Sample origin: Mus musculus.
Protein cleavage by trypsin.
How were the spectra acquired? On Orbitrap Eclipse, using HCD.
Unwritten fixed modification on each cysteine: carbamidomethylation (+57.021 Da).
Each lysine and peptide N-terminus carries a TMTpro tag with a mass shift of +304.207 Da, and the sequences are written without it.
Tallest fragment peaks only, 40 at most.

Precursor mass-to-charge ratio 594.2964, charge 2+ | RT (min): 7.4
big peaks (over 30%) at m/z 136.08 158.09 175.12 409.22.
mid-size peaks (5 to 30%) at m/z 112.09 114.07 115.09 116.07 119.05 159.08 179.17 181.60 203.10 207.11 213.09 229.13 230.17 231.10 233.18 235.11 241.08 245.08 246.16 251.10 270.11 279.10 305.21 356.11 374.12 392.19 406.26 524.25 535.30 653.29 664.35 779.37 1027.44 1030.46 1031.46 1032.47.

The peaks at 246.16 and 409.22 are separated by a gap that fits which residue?
It works out to 163.06, which fits tyrosine (Y) (residue mass 163.06).

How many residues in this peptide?
A total of 7 residues.

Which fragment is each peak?
175.12 y1 | 246.16 y2 | 409.22 y3 | 524.25 y4 | 653.29 y5 | 406.26 b1 | 535.30 b2 | 664.35 b3 | 779.37 b4 | 158.09 y1-NH3 | 229.13 y2-NH3 | 392.19 y3-NH3 | 207.11 YA-CO internal | 235.11 YA internal | 245.08 ED internal | 251.10 DY-CO internal | 279.10 DY internal | 356.11 EED-H2O internal | 374.12 EED internal | 112.09 imm. R-NH3 | 136.08 imm. Y | 305.21 whole tag

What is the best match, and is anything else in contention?
  TEEDYAR (0.99)

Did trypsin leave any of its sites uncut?
Zero.

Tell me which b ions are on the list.
b1, b2, b3 and b4.